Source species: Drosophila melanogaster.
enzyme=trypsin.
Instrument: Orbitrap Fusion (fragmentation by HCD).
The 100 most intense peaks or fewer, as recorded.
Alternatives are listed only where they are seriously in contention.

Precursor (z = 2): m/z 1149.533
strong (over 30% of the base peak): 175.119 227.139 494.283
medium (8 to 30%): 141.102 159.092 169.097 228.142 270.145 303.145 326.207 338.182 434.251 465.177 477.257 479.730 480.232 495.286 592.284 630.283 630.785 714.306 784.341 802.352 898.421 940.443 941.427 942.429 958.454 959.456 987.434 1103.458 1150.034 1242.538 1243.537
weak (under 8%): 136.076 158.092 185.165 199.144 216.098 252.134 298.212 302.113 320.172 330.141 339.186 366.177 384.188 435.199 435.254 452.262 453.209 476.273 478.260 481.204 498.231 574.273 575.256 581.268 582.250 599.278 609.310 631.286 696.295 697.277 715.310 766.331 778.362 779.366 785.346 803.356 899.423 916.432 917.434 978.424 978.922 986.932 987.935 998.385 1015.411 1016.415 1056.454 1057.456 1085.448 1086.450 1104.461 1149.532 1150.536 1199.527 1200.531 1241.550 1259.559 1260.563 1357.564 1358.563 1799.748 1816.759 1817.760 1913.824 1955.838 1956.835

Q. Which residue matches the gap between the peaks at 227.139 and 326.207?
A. A gap of 99.068 fits valine (V), residue mass 99.068.

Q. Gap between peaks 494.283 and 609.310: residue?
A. The gap equals 115.027 and corresponds to aspartate (D), which has a residue mass of 115.027.

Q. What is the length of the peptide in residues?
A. Number of residues: 18.

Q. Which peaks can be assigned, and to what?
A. [(175.119, "y1"), (494.283, "y3"), (609.310, "y4"), (958.454, "y6"), (1259.559, "y8"), (986.932, "y15^2+"), (227.139, "b2"), (326.207, "b3"), (158.092, "y1-17"), (476.273, "y3-18"), (477.257, "y3-17"), (592.284, "y4-17"), (778.362, "y5-17"), (940.443, "y6-18"), (941.427, "y6-17"), (1056.454, "y7-17"), (1241.550, "y8-18"), (1242.538, "y8-17"), (1357.564, "y9-17"), (1955.838, "y15-17"), (978.424, "y15-17^2+"), (199.144, "a2"), (298.212, "a3"), (1149.532, "prec^2+"), (141.102, "internal-PA-28"), (169.097, "internal-PA"), (216.098, "internal-TN"), (252.134, "internal-PAT-18"), (270.145, "internal-PAT"), (302.113, "internal-DW"), (320.172, "internal-YR"), (330.141, "internal-TNN"), (384.188, "internal-PATN"), (435.199, "internal-DYR"), (465.177, "internal-WDY"), (498.231, "internal-PATNN"), (599.278, "internal-PATNNT"), (136.076, "imm(Y)"), (159.092, "imm(W)"), (228.142, "b2 13C"), (478.260, "y3-17 13C"), (495.286, "y3 13C"), (779.366, "y5-17 13C"), (942.429, "y6-17 13C"), (959.456, "y6 13C"), (978.922, "y15-17^2+ 13C"), (987.434, "y15^2+ 13C"), (987.935, "y15^2+ 13C2"), (1057.456, "y7-17 13C"), (1243.537, "y8-17 13C"), (1260.563, "y8 13C"), (1358.563, "y9-17 13C"), (1956.835, "y15-17 13C")]

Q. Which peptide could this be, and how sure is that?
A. (ac)-ALVPATNNTDWDYWDYRR
P(correct): 0.99

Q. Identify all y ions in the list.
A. y1, y3, y4, y6, y8 and y15.

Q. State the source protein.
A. CG7409 (Dmel\CG7409, Q9VSA9), residues 2 to 19.

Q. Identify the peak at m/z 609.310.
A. The ion y4 accounts for m/z 609.310: the last 4 residues (DYRR), charge 1+.